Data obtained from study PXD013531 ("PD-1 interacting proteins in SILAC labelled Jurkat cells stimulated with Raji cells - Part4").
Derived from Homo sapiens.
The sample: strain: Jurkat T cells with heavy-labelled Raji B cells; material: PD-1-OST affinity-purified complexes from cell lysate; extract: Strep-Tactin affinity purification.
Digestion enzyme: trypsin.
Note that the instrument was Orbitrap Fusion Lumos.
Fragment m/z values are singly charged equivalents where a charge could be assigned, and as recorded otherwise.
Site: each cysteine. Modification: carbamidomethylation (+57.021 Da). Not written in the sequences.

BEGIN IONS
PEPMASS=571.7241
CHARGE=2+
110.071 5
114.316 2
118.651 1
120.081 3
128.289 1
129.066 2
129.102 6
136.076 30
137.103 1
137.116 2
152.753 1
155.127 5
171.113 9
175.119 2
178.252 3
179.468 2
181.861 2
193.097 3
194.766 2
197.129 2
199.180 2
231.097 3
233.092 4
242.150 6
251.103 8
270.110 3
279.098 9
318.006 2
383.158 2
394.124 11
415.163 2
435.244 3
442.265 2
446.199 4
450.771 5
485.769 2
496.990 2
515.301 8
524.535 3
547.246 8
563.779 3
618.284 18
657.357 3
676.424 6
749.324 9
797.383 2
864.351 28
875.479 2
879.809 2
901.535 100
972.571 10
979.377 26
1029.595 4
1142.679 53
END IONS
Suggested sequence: YDDMATCMK[+8.0142] (confidence 99%)
Modified residues: a heavy SILAC label on K9
Molecular formula: C39[13C]6H71N9[15N]2O17S3
Bonds covered: 7 of 8
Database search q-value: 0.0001
Marked peaks: Imm-Y = 136.076, y1-H2O = 137.116, y1 = 155.127, a2 = 251.103, b2 = 279.098, b3 = 394.124, y3 = 446.199, y4 = 547.246, y5 = 618.284, y6 = 749.324, y7 = 864.351, y8 = 979.377